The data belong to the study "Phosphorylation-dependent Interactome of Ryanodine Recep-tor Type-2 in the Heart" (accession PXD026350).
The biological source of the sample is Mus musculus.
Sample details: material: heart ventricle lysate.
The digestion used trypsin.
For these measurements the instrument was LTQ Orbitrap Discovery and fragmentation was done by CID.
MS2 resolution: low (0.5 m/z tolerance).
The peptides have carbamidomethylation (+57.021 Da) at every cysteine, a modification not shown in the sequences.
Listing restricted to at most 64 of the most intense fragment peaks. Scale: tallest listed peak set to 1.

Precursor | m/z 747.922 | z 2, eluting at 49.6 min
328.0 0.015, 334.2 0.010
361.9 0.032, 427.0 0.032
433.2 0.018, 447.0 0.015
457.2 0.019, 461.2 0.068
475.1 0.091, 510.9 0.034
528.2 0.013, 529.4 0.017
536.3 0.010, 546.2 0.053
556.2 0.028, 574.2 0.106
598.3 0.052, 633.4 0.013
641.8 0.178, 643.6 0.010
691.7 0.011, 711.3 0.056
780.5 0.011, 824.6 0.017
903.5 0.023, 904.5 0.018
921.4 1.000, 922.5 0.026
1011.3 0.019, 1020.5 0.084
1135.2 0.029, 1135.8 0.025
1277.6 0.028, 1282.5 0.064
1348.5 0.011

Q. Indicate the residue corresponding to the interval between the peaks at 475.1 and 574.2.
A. A gap of 99.1 fits valine (V), residue mass 99.1.

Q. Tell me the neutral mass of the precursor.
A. 1493.829 Da, obtained as 2 × (m/z − 1.00728).

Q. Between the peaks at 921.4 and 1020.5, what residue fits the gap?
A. Peak-to-peak difference 99.1; matches valine (V), residue mass 99.1.

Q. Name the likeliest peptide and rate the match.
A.
- LVFDVPLLNEHAK: 99%

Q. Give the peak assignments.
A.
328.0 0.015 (unassigned), 334.2 0.010 (unassigned)
361.9 0.032 (unassigned), 427.0 0.032 (unassigned)
433.2 0.018 (unassigned), 447.0 0.015 (unassigned)
457.2 0.019 (unassigned), 461.2 0.068 (y8 2+)
475.1 0.091 (b4), 510.9 0.034 (y9 2+)
528.2 0.013 (unassigned), 529.4 0.017 (unassigned)
536.3 0.010 (unassigned), 546.2 0.053 (a5)
556.2 0.028 (b5-H2O), 574.2 0.106 (b5)
598.3 0.052 (y5), 633.4 0.013 (unassigned)
641.8 0.178 (y11 2+), 643.6 0.010 (unassigned)
691.7 0.011 (unassigned), 711.3 0.056 (y6)
780.5 0.011 (unassigned), 824.6 0.017 (unassigned)
903.5 0.023 (y8-H2O), 904.5 0.018 (unassigned)
921.4 1.000 (y8), 922.5 0.026 (y8 13C)
1011.3 0.019 (unassigned), 1020.5 0.084 (y9)
1135.2 0.029 (unassigned), 1135.8 0.025 (unassigned)
1277.6 0.028 (b11), 1282.5 0.064 (y11)
1348.5 0.011 (unassigned)

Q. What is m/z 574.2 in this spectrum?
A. m/z: 574.2 | Ion: b5 | Description: the first 5 residues (LVFDV), charge 1+

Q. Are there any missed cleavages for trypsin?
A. Count: 0.

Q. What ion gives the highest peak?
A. For m/z 921.4, the assignment is y8: the last 8 residues (PLLNEHAK), charge 1+.